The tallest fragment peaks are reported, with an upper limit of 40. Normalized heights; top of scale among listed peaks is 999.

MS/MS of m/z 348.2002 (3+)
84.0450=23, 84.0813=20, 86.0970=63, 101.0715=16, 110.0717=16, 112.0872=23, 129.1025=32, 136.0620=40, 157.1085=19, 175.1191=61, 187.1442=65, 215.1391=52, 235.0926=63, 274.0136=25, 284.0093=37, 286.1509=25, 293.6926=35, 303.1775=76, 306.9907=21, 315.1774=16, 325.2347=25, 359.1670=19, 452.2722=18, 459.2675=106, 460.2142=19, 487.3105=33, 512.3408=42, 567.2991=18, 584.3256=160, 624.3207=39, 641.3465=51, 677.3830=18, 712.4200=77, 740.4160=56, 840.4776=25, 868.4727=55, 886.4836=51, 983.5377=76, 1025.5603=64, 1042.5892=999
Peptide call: RRVGDGVQR (prob. 0.99)
Mods: none | Molecular formula: C41H75N19O13 | Monoisotopic mass: 1041.5792 Da | Precursor error: -0.4 ppm | Backbone bonds with an ion: 6 of 8 | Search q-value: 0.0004 | Neutral mass: 1041.579 Da | Stretches of unproven order: V3-D5
Ions assigned: 1042.5892 prec | 584.3256 b5 | 459.2675 y4 | 712.4200 a7 | 303.1775 y2 | 175.1191 y1 | 740.4160 b7 | 868.4727 b8 | 641.3465 b6 | 886.4836 y8 | 624.3207 b6-NH3 | 286.1509 y2-NH3 | 840.4776 a8 | 84.0450 immonium Q-NH3 | 112.0872 immonium R-NH3 | 157.1085 b2++ | 567.2991 b5-NH3 | 452.2722 b4-NH3 | 101.0715 immonium Q

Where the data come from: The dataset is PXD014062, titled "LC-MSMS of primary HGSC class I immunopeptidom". Source species: Homo sapiens. Experimental condition: material: ovarian tumor tissue; clinical group: high-grade serous ovarian carcinoma; extract: MHC class I immunoprecipitated peptides (W6/32). These are peptides measured without any protease digest. Mass spectrometer: Q Exactive HF.